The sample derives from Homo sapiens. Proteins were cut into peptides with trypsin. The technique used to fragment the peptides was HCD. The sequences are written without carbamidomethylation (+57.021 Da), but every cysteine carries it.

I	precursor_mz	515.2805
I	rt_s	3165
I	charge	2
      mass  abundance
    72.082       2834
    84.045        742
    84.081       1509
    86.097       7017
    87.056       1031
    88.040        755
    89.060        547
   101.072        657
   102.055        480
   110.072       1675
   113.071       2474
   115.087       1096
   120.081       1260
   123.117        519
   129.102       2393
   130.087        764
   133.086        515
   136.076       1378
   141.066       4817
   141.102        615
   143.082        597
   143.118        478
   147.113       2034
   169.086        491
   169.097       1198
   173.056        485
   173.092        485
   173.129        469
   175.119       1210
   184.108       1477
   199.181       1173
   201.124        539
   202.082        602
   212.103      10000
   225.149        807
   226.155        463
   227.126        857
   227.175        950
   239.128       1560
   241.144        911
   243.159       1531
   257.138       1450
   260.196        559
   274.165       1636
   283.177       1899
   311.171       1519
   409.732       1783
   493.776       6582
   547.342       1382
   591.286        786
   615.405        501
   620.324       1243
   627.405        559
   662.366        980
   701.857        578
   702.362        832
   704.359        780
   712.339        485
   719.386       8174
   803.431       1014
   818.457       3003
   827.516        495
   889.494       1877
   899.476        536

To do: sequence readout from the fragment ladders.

The precursor appears at m/z 515.2805 with charge 2+; its neutral mass is 1028.546 Da.

y ladder, starting at 19.018 for water plus a proton, read from the C-terminus:
y1 147.113: +128.095 = K
y 547.342: +400.229 = a stretch that the mass alone does not identify
y 662.366: +115.024 = D
y 719.386: +57.020 = G
y 818.457: +99.071 = V
y 889.494: +71.037 = A
Gap between the last y ion and the whole peptide (MH+): 140.06 = P with the terminal +43.01

We read the b series from the N-terminus, starting from a proton (1.007):
b1 141.066: +140.059 = P with the terminal +43.01
b2 212.103: +71.037 = A
b3 311.171: +99.068 = V

These steps get as far as [Carbamyl]-PAVGD[gap 400.229]K, leaving the gaps open.

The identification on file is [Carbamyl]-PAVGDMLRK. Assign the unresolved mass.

MLR weighs 400.226, for the gap of 400.229.
Total: 1028.544 Da calculated, 1028.546 Da from the precursor.

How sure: 0.99
Fragment annotation:
212.103 b2
719.386 y6
86.097 immonium L/I
141.066 b1
818.457 y7
72.082 immonium V
113.071 a1
129.102 y1-H2O
147.113 y1
283.177 a3
889.494 y8
409.732 y7++
311.171 b3
84.081 immonium K-NH3
184.108 a2
547.342 y4
662.366 y5
702.362 y6-NH3
130.087 y1-NH3
88.040 immonium D
173.056 int GD